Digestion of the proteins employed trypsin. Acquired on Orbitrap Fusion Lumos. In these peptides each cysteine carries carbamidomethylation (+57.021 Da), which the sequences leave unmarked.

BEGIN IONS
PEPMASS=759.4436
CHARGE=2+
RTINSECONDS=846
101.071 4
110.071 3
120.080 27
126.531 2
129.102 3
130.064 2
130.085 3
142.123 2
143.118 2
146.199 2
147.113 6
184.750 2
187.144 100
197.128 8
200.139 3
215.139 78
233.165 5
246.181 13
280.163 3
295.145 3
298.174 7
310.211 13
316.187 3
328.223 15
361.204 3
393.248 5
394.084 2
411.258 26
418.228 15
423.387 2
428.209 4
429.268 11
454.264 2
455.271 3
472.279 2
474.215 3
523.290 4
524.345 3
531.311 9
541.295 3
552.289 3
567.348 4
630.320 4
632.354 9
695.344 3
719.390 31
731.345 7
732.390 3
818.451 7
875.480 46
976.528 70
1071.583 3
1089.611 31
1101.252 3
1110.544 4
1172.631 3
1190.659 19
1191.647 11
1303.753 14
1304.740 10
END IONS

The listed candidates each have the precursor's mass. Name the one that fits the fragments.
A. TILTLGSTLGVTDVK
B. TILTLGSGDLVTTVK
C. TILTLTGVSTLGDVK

Answer C: TILTLTGVSTLGDVK. Matched b and y ions stand at 10 for A, 9 for B and 16 for C.

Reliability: very high
Peak assignments: 147.113 = y(1), 246.181 = y(2), 361.204 = y(3), 418.228 = y(4), 531.311 = y(5), 632.354 = y(6), 719.390 = y(7), 818.451 = y(8), 875.480 = y(9), 976.528 = y(10), 1089.611 = y(11), 1190.659 = y(12), 1303.753 = y(13), 215.139 = b(2), 328.223 = b(3), 429.268 = b(4), 129.102 = y(1)-H2O, 130.085 = y(1)-NH3, 197.128 = b(2)-H2O, 310.211 = b(3)-H2O, 411.258 = b(4)-H2O, 524.345 = b(5)-H2O, 187.144 = a(2), 298.174 = int(TLT-H2O), 316.187 = int(TLT)